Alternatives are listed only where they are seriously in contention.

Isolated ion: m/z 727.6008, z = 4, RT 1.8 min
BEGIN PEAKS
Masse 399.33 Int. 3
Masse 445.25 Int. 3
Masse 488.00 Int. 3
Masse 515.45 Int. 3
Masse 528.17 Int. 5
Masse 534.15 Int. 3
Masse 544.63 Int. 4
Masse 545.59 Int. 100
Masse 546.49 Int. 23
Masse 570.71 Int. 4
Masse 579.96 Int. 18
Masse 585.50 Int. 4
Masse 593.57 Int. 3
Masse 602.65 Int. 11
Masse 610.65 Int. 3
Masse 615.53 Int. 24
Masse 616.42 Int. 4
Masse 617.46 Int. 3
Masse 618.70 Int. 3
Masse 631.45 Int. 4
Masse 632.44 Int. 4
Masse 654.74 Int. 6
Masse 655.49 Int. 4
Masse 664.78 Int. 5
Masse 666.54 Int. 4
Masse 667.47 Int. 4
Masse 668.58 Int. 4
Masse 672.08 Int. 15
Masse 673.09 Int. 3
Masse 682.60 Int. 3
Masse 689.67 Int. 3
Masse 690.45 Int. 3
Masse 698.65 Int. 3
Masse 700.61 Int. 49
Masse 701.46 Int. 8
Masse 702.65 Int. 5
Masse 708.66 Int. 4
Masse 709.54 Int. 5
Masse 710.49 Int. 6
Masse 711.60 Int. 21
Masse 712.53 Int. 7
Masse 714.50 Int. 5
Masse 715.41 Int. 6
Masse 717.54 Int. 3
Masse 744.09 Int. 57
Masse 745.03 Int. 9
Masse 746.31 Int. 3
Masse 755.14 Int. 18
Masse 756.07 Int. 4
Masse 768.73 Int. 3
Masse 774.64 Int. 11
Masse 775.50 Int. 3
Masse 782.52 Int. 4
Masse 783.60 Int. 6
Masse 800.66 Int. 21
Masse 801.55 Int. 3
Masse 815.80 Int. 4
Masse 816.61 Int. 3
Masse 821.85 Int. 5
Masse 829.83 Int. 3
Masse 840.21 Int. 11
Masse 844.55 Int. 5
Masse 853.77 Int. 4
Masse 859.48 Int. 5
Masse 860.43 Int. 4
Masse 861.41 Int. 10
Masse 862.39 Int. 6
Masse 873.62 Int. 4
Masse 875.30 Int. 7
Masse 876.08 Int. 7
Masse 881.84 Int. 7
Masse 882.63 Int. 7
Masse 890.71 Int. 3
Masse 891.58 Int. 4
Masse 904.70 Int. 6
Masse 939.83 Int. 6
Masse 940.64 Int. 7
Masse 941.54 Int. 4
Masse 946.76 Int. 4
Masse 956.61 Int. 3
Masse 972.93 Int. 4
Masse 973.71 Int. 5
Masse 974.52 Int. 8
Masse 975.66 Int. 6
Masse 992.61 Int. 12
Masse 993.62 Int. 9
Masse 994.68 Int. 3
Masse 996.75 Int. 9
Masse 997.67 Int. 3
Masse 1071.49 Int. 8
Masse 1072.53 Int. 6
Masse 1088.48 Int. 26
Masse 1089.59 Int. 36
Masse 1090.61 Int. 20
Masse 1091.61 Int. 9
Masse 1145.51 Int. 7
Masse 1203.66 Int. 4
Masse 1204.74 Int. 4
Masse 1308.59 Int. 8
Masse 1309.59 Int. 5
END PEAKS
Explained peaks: {"b(4)": 445.25, "y(9)++": 579.96, "y(10)++": 615.53, "y(11)++": 672.08, "y(12)++": 700.61, "b(13)++": 711.60, "y(13)++": 744.09, "b(14)++": 755.14, "b(15)-H2O++": 774.64, "y(14)++": 800.66, "b(16)++": 840.21, "b(8)": 844.55, "y(19)++": 1089.59, "b(11)": 1145.51, "b(12)": 1308.59, "b(12) iso1": 1309.59}
Interpretation: FAIIDAVNGDEYLSGLAEC[+57.0215]FHLPEAR (99%)
Modified residues: carbamidomethylation on C19
Formula: C130H195N33O41S
Calculated mass: 2906.3909 Da
Precursor error: -5.8 ppm
Cleavages seen: 10 of 25
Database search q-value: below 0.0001
Residues the ladder does not order: F1-I4, D5-V7, G9-E11, E18-R26

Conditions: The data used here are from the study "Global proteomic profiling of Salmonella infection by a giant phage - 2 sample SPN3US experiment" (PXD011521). The proteins had been digested by trypsin. Spectra from LTQ Orbitrap Velos. Fragment m/z values are accurate only to about 0.5.